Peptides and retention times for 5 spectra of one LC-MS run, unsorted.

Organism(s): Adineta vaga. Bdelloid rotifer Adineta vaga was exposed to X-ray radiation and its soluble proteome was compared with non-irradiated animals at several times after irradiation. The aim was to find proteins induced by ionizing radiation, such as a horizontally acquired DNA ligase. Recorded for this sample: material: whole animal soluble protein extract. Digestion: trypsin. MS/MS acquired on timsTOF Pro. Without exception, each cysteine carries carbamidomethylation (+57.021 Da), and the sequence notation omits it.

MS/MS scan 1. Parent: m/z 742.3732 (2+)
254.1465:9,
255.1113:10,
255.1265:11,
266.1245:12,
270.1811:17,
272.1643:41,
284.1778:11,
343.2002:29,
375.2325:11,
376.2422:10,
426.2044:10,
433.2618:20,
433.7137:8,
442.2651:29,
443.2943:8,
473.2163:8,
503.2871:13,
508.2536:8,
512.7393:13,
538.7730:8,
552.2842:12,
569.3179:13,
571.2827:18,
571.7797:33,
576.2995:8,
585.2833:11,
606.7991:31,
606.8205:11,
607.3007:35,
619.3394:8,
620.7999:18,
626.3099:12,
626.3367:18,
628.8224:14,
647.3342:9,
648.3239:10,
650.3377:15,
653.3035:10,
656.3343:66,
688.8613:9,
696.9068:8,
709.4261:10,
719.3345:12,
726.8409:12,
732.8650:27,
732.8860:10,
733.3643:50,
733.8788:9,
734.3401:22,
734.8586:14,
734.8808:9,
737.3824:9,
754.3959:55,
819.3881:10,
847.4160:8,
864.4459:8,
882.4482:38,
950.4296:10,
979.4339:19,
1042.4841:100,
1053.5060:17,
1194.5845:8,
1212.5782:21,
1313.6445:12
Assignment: TAVAVCQQGHGSIR (very high, 99%)
Peak annotations: 254.15 b3-H2O+, 270.18 internal-VAV, 272.16 b3+, 343.20 b4+, 375.23 y3+, 442.27 b5+, 512.74 y9-H2O++, 552.28 y5-NH3+, 569.32 y5+, 571.28 y10++, 606.80 y11++, 607.30 y11++ 13C, 626.34 y6+, 647.33 y12-H2O++, 656.33 y12++, 733.36 precursor-H2O++, 737.38 y7-NH3+, 754.40 y7+, 864.45 y8-H2O+, 882.45 y8+, 1042.48 y9+, 1194.58 y11-H2O+, 1212.58 y11+
Elution time: 13.7 minutes

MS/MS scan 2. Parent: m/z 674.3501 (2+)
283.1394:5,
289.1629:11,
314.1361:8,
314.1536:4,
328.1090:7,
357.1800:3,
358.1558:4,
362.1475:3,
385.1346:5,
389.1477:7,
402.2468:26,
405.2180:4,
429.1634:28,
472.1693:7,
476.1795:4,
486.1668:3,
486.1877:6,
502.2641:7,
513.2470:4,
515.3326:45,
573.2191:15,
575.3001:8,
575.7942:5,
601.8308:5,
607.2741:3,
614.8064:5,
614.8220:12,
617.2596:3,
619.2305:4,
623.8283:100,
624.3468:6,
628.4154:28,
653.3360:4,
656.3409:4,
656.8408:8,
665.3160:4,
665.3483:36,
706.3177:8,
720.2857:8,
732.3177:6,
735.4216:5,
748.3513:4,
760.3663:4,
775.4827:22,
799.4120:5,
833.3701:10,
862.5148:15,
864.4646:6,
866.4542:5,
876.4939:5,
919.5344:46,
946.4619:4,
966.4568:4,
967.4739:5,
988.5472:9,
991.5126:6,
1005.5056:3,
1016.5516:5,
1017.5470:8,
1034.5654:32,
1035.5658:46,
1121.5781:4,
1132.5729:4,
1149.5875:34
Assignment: TPDN(deam)GSFIIINR (very high, 99%)
Peak annotations: 289.16 y2+, 314.14 b3+, 385.13 internal-PDN(deam)G, 402.25 y3+, 429.16 b4+, 472.17 internal-PDN(deam)GS, 486.19 b5+, 515.33 y4+, 573.22 b6+, 575.30 y10++, 614.82 y11-H2O++, 623.83 y11++, 628.42 y5+, 665.35 precursor-H2O++, 720.29 b7+, 775.48 y6+, 833.37 b8+, 862.51 y7+, 919.53 y8+, 946.46 b9+, 1016.55 y9-H2O+, 1017.55 y9-NH3+, 1034.57 y9+, 1132.57 y10-NH3+, 1149.59 y10+
Elution time: 56.6 minutes

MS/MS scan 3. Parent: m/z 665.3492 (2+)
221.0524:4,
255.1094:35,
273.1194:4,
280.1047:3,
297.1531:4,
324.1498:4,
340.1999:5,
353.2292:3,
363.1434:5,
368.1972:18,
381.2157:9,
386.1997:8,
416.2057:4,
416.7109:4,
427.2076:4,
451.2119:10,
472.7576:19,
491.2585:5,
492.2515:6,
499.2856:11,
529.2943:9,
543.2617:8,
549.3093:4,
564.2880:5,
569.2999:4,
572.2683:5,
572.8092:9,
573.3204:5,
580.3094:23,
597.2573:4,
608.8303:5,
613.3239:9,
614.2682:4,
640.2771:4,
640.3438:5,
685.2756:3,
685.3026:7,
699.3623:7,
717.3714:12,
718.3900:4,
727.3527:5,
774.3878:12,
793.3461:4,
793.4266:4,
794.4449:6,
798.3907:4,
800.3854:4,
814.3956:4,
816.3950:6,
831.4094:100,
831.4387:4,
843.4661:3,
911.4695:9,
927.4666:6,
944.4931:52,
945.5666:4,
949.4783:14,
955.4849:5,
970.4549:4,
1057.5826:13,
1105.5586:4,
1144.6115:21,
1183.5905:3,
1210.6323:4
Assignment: NASLIGGHAQYAK (very high, 99%)
Peak annotations: 255.11 b3-H2O+, 273.12 b3+, 368.20 b4-H2O+, 381.22 y3+, 386.20 b4+, 416.21 y8++, 472.76 y9++, 491.26 y4-H2O+, 492.25 y4-NH3+, 499.29 b5+, 529.29 y10++, 564.29 y11-NH3++, 572.81 y11++, 580.31 y5+, 613.32 b7+, 717.37 y6+, 774.39 y7+, 814.40 y8-NH3+, 831.41 y8+, 927.47 y9-NH3+, 944.49 y9+, 949.48 b10+, 1057.58 y10+, 1144.61 y11+, 1183.59 b12+
Elution time: 16.3 minutes

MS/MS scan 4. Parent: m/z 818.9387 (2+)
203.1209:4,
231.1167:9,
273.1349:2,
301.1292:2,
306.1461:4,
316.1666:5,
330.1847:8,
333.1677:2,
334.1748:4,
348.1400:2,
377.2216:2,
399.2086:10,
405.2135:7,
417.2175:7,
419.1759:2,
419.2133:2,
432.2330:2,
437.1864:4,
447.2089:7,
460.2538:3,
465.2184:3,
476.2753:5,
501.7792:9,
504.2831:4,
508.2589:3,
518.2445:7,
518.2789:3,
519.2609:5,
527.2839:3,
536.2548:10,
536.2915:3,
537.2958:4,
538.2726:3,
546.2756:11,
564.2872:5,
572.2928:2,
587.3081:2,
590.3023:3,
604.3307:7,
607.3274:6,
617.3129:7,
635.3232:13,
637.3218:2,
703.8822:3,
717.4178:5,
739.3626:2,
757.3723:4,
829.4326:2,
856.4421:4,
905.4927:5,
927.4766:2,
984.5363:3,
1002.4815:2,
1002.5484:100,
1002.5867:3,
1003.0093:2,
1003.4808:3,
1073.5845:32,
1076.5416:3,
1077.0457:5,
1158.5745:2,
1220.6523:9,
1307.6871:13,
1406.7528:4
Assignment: MVVSFAPSTLQTEVK (very high, 99%)
Peak annotations: 203.12 a2+, 231.12 b2+, 306.15 internal-SFA, 316.17 internal-FAP, 330.18 b3+, 334.17 internal-VSF, 399.21 b4-H2O+, 405.21 internal-VSFA, 417.22 b4+, 476.28 y4+, 501.78 y9++, 527.28 internal-PSTLQ, 536.29 a5+, 537.30 y10++, 546.28 b5-H2O+, 564.29 b5+, 587.31 y5-NH3+, 604.33 y5+, 607.33 a6+, 617.31 b6-H2O+, 635.32 b6+, 703.88 y13++, 717.42 y6+, 905.49 y8+, 984.54 y9-H2O+, 1002.55 y9+, 1073.58 y10+, 1220.65 y11+, 1307.69 y12+, 1406.75 y13+
Elution time: 62.6 minutes

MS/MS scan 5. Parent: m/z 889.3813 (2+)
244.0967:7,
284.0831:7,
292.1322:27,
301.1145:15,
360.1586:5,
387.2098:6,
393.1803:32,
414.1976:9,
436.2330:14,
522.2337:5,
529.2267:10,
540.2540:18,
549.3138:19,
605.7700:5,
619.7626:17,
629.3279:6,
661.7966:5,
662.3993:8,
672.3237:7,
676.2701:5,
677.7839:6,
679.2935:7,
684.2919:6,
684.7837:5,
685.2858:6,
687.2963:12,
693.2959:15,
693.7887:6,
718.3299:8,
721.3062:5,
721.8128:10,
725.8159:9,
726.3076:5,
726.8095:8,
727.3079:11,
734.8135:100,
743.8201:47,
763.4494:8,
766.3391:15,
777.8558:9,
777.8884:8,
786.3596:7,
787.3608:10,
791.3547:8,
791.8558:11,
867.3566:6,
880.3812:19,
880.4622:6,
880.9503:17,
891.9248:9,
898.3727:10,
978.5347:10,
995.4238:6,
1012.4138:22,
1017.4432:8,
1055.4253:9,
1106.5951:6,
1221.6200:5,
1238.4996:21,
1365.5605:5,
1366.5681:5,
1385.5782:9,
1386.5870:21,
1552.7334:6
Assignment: NEGIDMTHNPEFTIC (very high, 99%)
Peak annotations: 244.10 b2+, 284.08 b3-NH3+, 292.13 y2+, 301.11 b3+, 360.16 internal-IDM, 393.18 y3+, 414.20 b4+, 522.23 y4-H2O+, 529.23 b5+, 540.25 y4+, 619.76 b11++, 684.29 b12-H2O++, 684.78 b12-NH3++, 685.29 b12-NH3++ 13C, 693.30 b12++, 734.81 b13-H2O++, 743.82 b13++, 766.34 y6+, 791.35 b14-H2O++, 791.86 b14-NH3++, 880.38 y7+, 898.37 b8+, 1012.41 b9+, 1017.44 y8+, 1238.50 b11+, 1385.58 b12+
Elution time: 63.8 minutes